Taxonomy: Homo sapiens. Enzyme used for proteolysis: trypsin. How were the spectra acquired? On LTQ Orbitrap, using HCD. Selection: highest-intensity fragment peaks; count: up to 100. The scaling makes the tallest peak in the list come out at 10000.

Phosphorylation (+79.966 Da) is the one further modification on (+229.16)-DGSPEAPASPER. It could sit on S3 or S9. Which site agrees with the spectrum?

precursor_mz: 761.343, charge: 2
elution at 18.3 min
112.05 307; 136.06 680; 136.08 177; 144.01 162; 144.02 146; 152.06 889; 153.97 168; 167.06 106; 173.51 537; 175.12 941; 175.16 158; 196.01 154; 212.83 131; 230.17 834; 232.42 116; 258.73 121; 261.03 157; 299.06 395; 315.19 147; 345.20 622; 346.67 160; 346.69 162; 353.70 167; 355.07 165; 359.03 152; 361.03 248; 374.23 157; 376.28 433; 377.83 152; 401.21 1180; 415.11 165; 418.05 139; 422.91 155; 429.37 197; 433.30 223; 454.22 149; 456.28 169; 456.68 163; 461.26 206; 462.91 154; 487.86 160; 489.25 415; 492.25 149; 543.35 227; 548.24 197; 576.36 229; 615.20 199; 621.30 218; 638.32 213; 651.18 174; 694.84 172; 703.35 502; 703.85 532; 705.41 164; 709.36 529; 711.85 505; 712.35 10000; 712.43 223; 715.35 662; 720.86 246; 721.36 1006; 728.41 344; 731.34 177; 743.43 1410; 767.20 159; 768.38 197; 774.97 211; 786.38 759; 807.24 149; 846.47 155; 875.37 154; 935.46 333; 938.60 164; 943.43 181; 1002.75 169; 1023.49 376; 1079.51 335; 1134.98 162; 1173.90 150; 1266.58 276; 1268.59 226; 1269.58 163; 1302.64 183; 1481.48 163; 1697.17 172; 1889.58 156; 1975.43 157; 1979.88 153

Fits S9, not S3: b3+ at 489.25, b5+ at 715.35 and b6+ at 786.38. Modification site S9, peptide (+229.16)-DGSPEAPAS(+79.97)PER.

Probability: 0.99
Annotation:
y1+: 175.12
y3+: 401.21
b1+: 345.20
b3+: 489.25
b5+: 715.35
b6+: 786.38
y6-H3PO4+: 638.32
y7-H3PO4+: 709.36
y9-H3PO4+: 935.46
y11-H3PO4+: 1079.51
b6-H2O+: 768.38
b9-H3PO4+: 1023.49
a2+: 374.23
a3+: 461.26
prec-H3PO4++: 712.35
whole tag: 230.17